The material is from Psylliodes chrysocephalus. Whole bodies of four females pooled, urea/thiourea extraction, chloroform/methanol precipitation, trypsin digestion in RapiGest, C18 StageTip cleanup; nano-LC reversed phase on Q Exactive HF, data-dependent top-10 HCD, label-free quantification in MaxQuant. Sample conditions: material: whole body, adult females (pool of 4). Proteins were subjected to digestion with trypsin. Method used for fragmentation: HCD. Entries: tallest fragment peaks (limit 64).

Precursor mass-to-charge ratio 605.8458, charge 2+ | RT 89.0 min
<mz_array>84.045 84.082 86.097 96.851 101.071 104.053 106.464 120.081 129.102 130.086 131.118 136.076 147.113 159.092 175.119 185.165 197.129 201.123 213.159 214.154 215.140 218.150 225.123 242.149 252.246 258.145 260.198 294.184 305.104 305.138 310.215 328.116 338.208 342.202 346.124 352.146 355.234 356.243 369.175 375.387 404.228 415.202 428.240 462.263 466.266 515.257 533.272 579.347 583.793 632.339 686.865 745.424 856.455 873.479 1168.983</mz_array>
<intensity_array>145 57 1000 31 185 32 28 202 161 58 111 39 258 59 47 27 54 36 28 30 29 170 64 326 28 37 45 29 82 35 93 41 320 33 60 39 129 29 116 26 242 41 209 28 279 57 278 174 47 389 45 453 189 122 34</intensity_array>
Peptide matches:
#1 [-17.0265]-QLLQLVEWAK, 0.99
Modified residues: cyclisation to pyroglutamate on the N-terminus; Elemental formula: C58H91N13O15; Theoretical neutral mass: 1209.6758 Da; Precursor error: +1.1 ppm; Intensity explained: 81%; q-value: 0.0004; Species: Psylliodes chrysocephalus; Stretches of unproven order: Q1-L2
Ions assigned: 86.097 is immonium L/I | 745.424 is y6 | 632.339 is y5 | 242.149 is internal LQ | 338.208 is b3 | 466.266 is b4 | 533.272 is y4 | 147.113 is y1 | 404.228 is y3 | 428.240 is y7-H2O++ | 856.455 is y7-NH3 | 101.071 is immonium Q | 579.347 is b5 | 218.150 is y2 | 129.102 is y1-H2O | 84.045 is a1 | 355.234 is internal LLQ | 873.479 is y7 | 310.215 is a3 | 225.123 is b2 | 159.092 is immonium W | 130.086 is y1-NH3 | 84.082 is immonium K-NH3 | 515.257 is y4-H2O | 197.129 is a2 | 201.123 is y2-NH3 | 342.202 is internal LVE | 214.154 is internal LQ-CO | 213.159 is internal LV | 185.165 is internal LV-CO